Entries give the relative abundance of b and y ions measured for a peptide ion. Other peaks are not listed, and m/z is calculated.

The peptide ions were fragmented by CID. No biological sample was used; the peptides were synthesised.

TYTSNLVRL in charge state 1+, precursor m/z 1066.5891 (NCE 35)
366.166 = 6 b3 / 387.271 = 9 y3 /
453.198 = 1 b4 / 500.355 = 15 y4 /
567.241 = 6 b5 / 614.398 = 8 y5 /
680.325 = 17 b6 / 701.430 = 19 y6 /
779.393 = 16 b7 / 802.478 = 11 y7 /
935.495 = 100 b8 / 965.541 = 11 y8

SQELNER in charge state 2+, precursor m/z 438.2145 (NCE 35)
175.119 = 4 y1 / 216.098 = 38 b2 /
266.148 = 1 y4(2+) / 304.162 = 4 y2 /
345.140 = 15 b3 / 394.698 = 6 y6(2+) /
418.204 = 17 y3 / 458.225 = 6 b4 /
531.289 = 26 y4 / 572.267 = 2 b5 /
660.331 = 100 y5 / 701.310 = 2 b6 /
788.390 = 1 y6

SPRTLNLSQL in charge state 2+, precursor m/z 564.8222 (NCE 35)
185.092 = 1 b2 / 260.160 = 9 y2 /
278.166 = 1 b5(2+) / 335.188 = 1 b6(2+) /
341.193 = 3 b3 / 347.193 = 14 y3 /
391.730 = 5 b7(2+) / 435.246 = 8 b8(2+) /
442.241 = 3 b4 / 460.277 = 6 y4 /
472.780 = 3 y8(2+) / 499.275 = 100 b9(2+) /
521.306 = 1 y9(2+) / 555.325 = 40 b5 /
574.320 = 2 y5 / 669.368 = 12 b6 /
687.404 = 1 y6 / 782.452 = 37 b7 /
788.451 = 3 y7 / 869.484 = 24 b8 /
944.552 = 1 y8 / 997.543 = 6 b9 /
1041.605 = 1 y9

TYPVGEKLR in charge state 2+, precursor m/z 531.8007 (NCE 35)
175.119 = 1 y1 / 265.118 = 4 b2 /
273.174 = 1 y4(2+) / 288.203 = 1 y2 /
301.685 = 1 y5(2+) / 351.219 = 1 y6(2+) /
362.171 = 1 b3 / 399.745 = 100 y7(2+) /
416.298 = 2 y3 / 444.745 = 1 b8(2+) /
461.239 = 1 b4 / 481.277 = 1 y8(2+) /
518.261 = 1 b5 / 545.341 = 1 y4 /
602.362 = 9 y5 / 647.304 = 1 b6 /
701.430 = 2 y6 / 775.398 = 1 b7 /
798.483 = 29 y7 / 888.483 = 1 b8 /
961.547 = 1 y8

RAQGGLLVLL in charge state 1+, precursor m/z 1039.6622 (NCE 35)
344.254 = 1 y3 / 356.204 = 5 b3 /
413.226 = 3 b4 / 457.338 = 1 y4 /
470.247 = 5 b5 / 570.422 = 1 y5 /
583.331 = 11 b6 / 684.465 = 1 y7 /
696.415 = 19 b7 / 795.484 = 46 b8 /
812.524 = 3 y8 / 883.561 = 3 y9 /
908.568 = 100 b9

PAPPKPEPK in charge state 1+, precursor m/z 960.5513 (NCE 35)
470.261 = 5 y4 / 491.298 = 3 b5 /
588.350 = 1 b6 / 695.409 = 3 y6 /
717.393 = 13 b7 / 792.461 = 100 y7 /
863.499 = 4 y8

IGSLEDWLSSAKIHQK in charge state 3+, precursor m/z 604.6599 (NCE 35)
171.113 = 1 b2 / 258.145 = 4 b3 /
263.161 = 1 y4(2+) / 275.171 = 1 y2 /
327.208 = 1 y5(2+) / 371.229 = 1 b4 /
406.243 = 2 y7(2+) / 412.230 = 2 y3 /
449.759 = 4 y8(2+) / 500.271 = 2 b5 /
506.301 = 4 y9(2+) / 525.314 = 2 y4 /
599.341 = 14 y10(2+) / 615.298 = 1 b6 /
644.333 = 1 b12(2+) / 653.409 = 1 y5 /
656.854 = 21 y11(2+) / 700.875 = 2 b13(2+) /
721.375 = 60 y12(2+) / 724.446 = 1 y6 /
769.404 = 5 b14(2+) / 777.917 = 26 y13(2+) /
801.378 = 5 b7 / 811.478 = 1 y7 /
821.433 = 88 y14(2+) / 833.433 = 2 b15(2+) /
849.944 = 100 y15(2+) / 898.510 = 2 y8 /
914.462 = 3 b8 / 1001.494 = 1 b9 /
1011.595 = 1 y9 / 1159.563 = 1 b11 /
1197.674 = 1 y10 / 1287.658 = 1 b12 /
1400.742 = 1 b13 / 1537.801 = 1 b14

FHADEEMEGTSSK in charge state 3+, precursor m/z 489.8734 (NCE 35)
147.113 = 1 y1 / 211.616 = 1 y4(2+) /
234.145 = 3 y2 / 236.103 = 1 b4(2+) /
240.127 = 1 y5(2+) / 285.135 = 2 b2 /
300.624 = 1 b5(2+) / 304.648 = 10 y6(2+) /
321.177 = 9 y3 / 356.172 = 11 b3 /
365.146 = 18 b6(2+) / 370.168 = 36 y7(2+) /
430.666 = 81 b7(2+) / 434.689 = 4 y8(2+) /
471.199 = 14 b4 / 479.246 = 100 y5 /
495.187 = 2 b8(2+) / 499.211 = 1 y9(2+) /
523.698 = 8 b9(2+) / 574.222 = 10 b10(2+) /
592.243 = 3 y11(2+) / 600.241 = 11 b5 /
608.289 = 70 y6 / 617.738 = 4 b11(2+) /
660.772 = 2 y12(2+) / 661.254 = 4 b12(2+) /
729.284 = 58 b6 / 739.329 = 12 y7 /
860.324 = 18 b7 / 989.367 = 1 b8 /
997.414 = 1 y9 / 1046.388 = 1 b9

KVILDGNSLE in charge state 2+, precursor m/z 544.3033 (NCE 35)
228.171 = 3 b2 / 261.145 = 23 y2 /
285.186 = 1 b5(2+) / 341.255 = 31 b3 /
348.177 = 3 y3 / 414.235 = 14 b8(2+) /
454.339 = 50 b4 / 462.219 = 15 y4 /
470.777 = 62 b9(2+) / 519.241 = 4 y5 /
569.366 = 3 b5 / 626.387 = 4 b6 /
634.268 = 46 y6 / 740.430 = 6 b7 /
747.352 = 49 y7 / 827.462 = 50 b8 /
860.436 = 6 y8 / 940.546 = 100 b9 /
959.504 = 4 y9

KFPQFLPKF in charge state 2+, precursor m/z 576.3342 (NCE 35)
166.086 = 1 y1 / 251.145 = 1 b4(2+) /
276.171 = 20 b2 / 294.181 = 6 y2 /
324.679 = 1 b5(2+) / 326.197 = 1 y5(2+) /
373.223 = 5 b3 / 381.221 = 2 b6(2+) /
390.226 = 1 y6(2+) / 391.234 = 39 y3 /
429.747 = 5 b7(2+) / 438.753 = 22 y7(2+) /
493.795 = 4 b8(2+) / 501.282 = 4 b4 /
504.318 = 9 y4 / 512.287 = 23 y8(2+) /
648.350 = 8 b5 / 651.386 = 6 y5 /
761.434 = 73 b6 / 779.445 = 2 y6 /
858.487 = 8 b7 / 876.498 = 100 y7 /
986.582 = 7 b8 / 1023.566 = 32 y8

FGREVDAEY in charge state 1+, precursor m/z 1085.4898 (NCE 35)
361.198 = 3 b3 / 382.161 = 1 y3 /
490.241 = 4 b4 / 497.188 = 1 y4 /
589.309 = 4 b5 / 596.256 = 1 y5 /
704.336 = 100 b6 / 725.299 = 1 y6 /
775.373 = 6 b7 / 881.400 = 3 y7 /
904.416 = 27 b8 / 938.421 = 1 y8

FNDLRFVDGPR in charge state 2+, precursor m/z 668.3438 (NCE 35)
262.119 = 1 b2 / 272.148 = 1 y5(2+) /
272.172 = 1 y2 / 329.193 = 58 y3 /
377.146 = 1 b3 / 397.203 = 1 b6(2+) /
423.733 = 1 y7(2+) / 444.220 = 1 y4 /
480.275 = 38 y8(2+) / 490.230 = 1 b4 /
504.251 = 1 b8(2+) / 532.762 = 1 b9(2+) /
537.788 = 3 y9(2+) / 543.289 = 1 y5 /
581.288 = 1 b10(2+) / 594.810 = 1 y10(2+) /
646.331 = 3 b5 / 690.357 = 3 y6 /
793.399 = 1 b6 / 846.458 = 1 y7 /
892.468 = 2 b7 / 1007.495 = 100 b8 /
1064.516 = 1 b9 / 1074.569 = 1 y9 /
1161.569 = 1 b10 / 1188.612 = 1 y10

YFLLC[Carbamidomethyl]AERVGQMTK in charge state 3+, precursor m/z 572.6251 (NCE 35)
248.160 = 1 y2 / 254.133 = 1 y4(2+) /
311.139 = 13 b2 / 332.178 = 1 y6(2+) /
379.201 = 1 y3 / 410.229 = 1 y7(2+) /
424.223 = 4 b3 / 474.750 = 1 y8(2+) /
507.260 = 1 y4 / 510.269 = 2 y9(2+) /
527.263 = 1 b8(2+) / 537.307 = 2 b4 /
564.281 = 3 y5 / 590.284 = 14 y10(2+) /
605.308 = 1 b10(2+) / 646.826 = 24 y11(2+) /
663.349 = 1 y6 / 669.337 = 1 b11(2+) /
697.338 = 1 b5 / 703.368 = 100 y12(2+) /
768.375 = 1 b6 / 776.902 = 11 y13(2+) /
785.381 = 1 b13(2+) / 819.451 = 1 y7 /
897.417 = 1 b7 / 948.493 = 1 y8 /
1053.519 = 1 b8

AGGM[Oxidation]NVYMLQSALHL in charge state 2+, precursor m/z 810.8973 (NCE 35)
269.161 = 5 y2 / 333.123 = 2 b4 /
382.245 = 3 y3 / 391.232 = 1 y7(2+) /
447.166 = 4 b5 / 453.282 = 6 y4 /
538.284 = 1 y9(2+) / 540.314 = 17 y5 /
546.234 = 14 b6 / 587.818 = 1 y10(2+) /
644.840 = 1 y11(2+) / 668.373 = 15 y6 /
709.297 = 10 b7 / 718.357 = 2 y12(2+) /
745.350 = 18 b14(2+) / 746.868 = 5 y13(2+) /
775.379 = 2 y14(2+) / 781.457 = 24 y7 /
840.338 = 7 b8 / 912.497 = 33 y8 /
953.422 = 11 b9 / 1075.560 = 100 y9 /
1081.480 = 11 b10 / 1168.513 = 3 b11 /
1174.629 = 8 y10 / 1239.550 = 3 b12 /
1288.672 = 8 y11 / 1352.634 = 4 b13 /
1435.707 = 1 y12 / 1489.693 = 1 b14 /
1492.729 = 1 y13